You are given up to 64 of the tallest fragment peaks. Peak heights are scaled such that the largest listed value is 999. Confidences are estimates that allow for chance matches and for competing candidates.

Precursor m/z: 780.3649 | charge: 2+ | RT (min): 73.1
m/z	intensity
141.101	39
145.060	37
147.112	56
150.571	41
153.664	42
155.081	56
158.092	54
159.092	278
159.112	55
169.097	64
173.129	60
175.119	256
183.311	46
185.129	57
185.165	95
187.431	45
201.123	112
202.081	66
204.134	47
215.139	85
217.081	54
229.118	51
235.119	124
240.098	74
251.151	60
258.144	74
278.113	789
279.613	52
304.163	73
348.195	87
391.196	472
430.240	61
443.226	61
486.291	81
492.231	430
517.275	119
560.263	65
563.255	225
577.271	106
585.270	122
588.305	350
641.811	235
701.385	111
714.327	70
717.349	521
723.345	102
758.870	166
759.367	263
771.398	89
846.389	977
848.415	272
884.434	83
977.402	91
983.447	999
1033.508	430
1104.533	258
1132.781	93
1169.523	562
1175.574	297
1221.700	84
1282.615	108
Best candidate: (carb)-AYLWHEEASSPAR
Estimated confidence: 0.90
Could also be: none found
Formula: C69H98N20O22; Precursor mass error: -0.8 ppm; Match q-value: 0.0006; Protein: Receptor-type tyrosine-protein phosphatase N2 (Ptprn2, Q63475); Location: 114-126; Organism: Rattus norvegicus
Annotation: internal PA-CO at 141.101, y1-NH3 at 158.092, imm W at 159.092, internal PA at 169.097, y1 at 175.119, b2 at 278.113, b3 at 391.196, y4 at 430.240, y9²⁺ at 492.231, y5 at 517.275, b4 at 577.271, y10²⁺ at 585.270, y6 at 588.305, y11²⁺ at 641.811, b5 at 714.327, y7 at 717.349, y12²⁺ at 723.345, y8 at 846.389, y9 at 983.447, y10 at 1169.523, y11 at 1282.615

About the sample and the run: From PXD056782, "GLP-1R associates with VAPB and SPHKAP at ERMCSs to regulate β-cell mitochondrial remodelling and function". Organism(s): Rattus norvegicus. Sample details: material: beta cell line (insulinoma cells); extract: anti-FLAG co-immunoprecipitate, on-bead tryptic digest. Protease used: trypsin. Instrument = Q Exactive; fragmentation = HCD.